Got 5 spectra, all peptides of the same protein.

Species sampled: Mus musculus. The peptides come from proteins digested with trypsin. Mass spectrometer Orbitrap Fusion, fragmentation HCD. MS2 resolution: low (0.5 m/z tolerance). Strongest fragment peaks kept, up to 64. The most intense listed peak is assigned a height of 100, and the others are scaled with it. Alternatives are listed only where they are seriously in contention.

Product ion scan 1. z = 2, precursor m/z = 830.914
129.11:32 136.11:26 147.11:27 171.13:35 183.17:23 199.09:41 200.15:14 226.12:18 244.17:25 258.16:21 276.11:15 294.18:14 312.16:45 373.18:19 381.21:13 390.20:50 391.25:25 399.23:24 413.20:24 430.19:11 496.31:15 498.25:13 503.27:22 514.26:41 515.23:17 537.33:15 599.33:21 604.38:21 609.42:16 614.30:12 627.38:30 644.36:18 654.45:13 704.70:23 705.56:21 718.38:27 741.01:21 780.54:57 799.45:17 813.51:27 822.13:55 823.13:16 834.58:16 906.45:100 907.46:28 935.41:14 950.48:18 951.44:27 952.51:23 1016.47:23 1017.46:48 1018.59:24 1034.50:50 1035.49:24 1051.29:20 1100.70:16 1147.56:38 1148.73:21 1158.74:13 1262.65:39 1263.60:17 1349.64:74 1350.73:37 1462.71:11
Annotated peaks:
147.11  y1 +K
276.11  y2 +E
390.20  y3 +N
503.27  y4 +L
604.38  y5 +T
718.38  y6 +N
906.45  y8 +GM
1034.50  y9 +Q
1147.56  y10 +L
1262.65  y11 +D
1349.64  y12 +S
1462.71  y13 +L
780.54  y14++ +P
199.09  b2 +TP
312.16  b3 +L
399.23  b4 +S
514.26  b5 +D
627.38  b6 +L
129.11  y1-H2O
258.16  y2-H2O
373.18  y3-NH3
1016.47  y9-H2O
1017.46  y9-NH3
294.18  b3-H2O
381.21  b4-H2O
496.31  b5-H2O
609.42  b6-H2O
171.13  a2
599.33  a6
822.13  p-H2O++
515.23  b5 13C
907.46  y8 13C
1018.59  y9-NH3 13C
1035.49  y9 13C
1148.73  y10 13C
1263.60  y11 13C
1350.73  y12 13C
Call: TPLSDLQGMNTLNEK (high)

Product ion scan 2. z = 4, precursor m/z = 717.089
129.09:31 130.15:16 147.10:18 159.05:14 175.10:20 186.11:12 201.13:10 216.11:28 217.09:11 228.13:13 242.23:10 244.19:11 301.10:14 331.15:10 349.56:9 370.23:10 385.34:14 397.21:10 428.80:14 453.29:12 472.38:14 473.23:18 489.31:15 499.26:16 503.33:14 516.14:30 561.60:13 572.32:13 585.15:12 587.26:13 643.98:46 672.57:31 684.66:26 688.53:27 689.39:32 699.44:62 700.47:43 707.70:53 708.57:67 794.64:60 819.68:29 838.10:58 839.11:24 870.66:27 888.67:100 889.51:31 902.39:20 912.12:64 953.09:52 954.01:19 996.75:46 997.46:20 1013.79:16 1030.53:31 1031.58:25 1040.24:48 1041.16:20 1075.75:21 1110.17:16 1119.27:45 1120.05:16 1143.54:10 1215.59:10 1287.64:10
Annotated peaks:
147.10  y1 +K
397.21  y3 +HL
902.39  y8
1030.53  y10 +GA
1215.59  y12 +GK
643.98  y13++ +A
794.64  y16++ +STL
838.10  y17++ +S
888.67  y18++ +T
953.09  y19++ +E
996.75  y20++ +S
1040.24  y21++ +S
1075.75  y22++ +A
1119.27  y23++ +S
216.11  b2 +SQ
331.15  b3 +D
516.14  b5 +NA
129.09  y1-H2O
242.23  y2-H2O
1110.17  y23-H2O++
499.26  b5-NH3
1031.58  y10 13C
Call: SQDNALSASSETSSTLAGKGASSDSEHLK (high)

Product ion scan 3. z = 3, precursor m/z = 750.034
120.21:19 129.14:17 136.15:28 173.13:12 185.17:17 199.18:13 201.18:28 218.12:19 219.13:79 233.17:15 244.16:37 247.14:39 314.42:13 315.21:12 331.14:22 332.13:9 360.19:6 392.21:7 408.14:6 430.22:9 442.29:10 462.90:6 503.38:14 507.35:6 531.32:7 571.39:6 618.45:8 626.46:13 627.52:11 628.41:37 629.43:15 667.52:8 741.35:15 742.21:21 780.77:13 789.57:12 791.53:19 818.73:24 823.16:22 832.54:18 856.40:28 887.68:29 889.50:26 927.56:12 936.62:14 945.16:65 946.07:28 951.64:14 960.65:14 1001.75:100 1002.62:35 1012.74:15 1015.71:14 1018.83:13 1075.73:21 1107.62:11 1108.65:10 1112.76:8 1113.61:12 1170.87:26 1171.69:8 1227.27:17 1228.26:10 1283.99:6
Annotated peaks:
244.16  y2 +PK
503.38  y5 +STA
618.45  y6 +D
832.54  y8 +TL
960.65  y9 +K
1107.62  y10 +F
741.35  y13++ +MNE
823.16  y14++ +Y
887.68  y15++ +E
945.16  y16++ +D
1001.75  y17++ +L
247.14  b2 +VF
360.19  b3 +L
571.39  b9++
129.14  y1-H2O
219.13  a2
120.21  Imm-F
136.15  Imm-Y
1108.65  y10 13C
Call: VFLDEYMNEFKTLDSTAPK (high)

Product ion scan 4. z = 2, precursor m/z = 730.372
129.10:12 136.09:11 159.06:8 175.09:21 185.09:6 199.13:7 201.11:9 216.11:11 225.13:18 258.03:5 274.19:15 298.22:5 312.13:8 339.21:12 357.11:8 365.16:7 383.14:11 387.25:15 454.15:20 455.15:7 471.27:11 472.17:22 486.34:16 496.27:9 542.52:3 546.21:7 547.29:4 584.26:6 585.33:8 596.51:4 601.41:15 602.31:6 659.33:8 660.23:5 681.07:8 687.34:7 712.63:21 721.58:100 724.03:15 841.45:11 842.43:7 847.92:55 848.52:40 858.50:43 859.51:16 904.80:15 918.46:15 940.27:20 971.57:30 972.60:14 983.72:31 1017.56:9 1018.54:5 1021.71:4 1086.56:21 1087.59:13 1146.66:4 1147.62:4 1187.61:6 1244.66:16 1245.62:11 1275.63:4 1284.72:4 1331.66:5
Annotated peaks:
175.09  y1 +R
274.19  y2 +V
387.25  y3 +I
486.34  y4 +V
601.41  y5 +D
858.50  y7 +QE
971.57  y8 +L
1086.56  y9 +D
1187.61  y10 +T
1244.66  y11 +G
1331.66  y12 +S
216.11  b2 +QS
602.31  b6
199.13  b2-NH3
357.11  b4-NH3
471.27  b5-H2O
472.17  b5-NH3
841.45  y7-NH3 or b8-H2O
721.58  p-H2O++
859.51  y7 13C
972.60  y8 13C
1087.59  y9 13C
1245.62  y11 13C
Call: QSGTDLQEDVIVR (high)

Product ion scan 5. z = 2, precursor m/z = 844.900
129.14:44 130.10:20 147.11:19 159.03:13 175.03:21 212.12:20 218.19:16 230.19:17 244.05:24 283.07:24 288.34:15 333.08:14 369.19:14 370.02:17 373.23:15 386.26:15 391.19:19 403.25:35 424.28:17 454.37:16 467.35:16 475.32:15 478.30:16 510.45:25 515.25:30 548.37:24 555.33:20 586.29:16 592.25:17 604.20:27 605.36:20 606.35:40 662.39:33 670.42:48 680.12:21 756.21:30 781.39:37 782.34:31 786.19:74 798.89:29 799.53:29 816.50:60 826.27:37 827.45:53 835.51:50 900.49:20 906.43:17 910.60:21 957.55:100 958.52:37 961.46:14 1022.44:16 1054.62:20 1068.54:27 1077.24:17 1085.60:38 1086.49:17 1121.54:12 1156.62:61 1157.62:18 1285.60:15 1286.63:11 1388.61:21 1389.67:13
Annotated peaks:
147.11  y1 +K
218.19  y2 +A
403.25  y4 +GQ
670.42  y7 +GPL
799.53  y8 +E
900.49  y9 +T
957.55  y10 +G
1085.60  y11 +Q
1156.62  y12 +A
1285.60  y13 +E
1388.61  y14 +C
230.19  b3 +AAS
604.20  b7
1286.63  b14
129.14  y1-H2O
781.39  y8-H2O
1068.54  y11-NH3
212.12  b3-H2O
283.07  b4-H2O
515.25  b6-H2O
586.29  b7-H2O
386.26  y4-NH3 or b5-H2O
835.51  p-H2O++
958.52  y10 13C
1086.49  y11 13C
1157.62  y12 13C
1389.67  y14 13C
Call: AASACEAQGTEGPLGQAK (high)

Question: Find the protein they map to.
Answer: Unconventional myosin-IXa (Myo9a, Q8C170).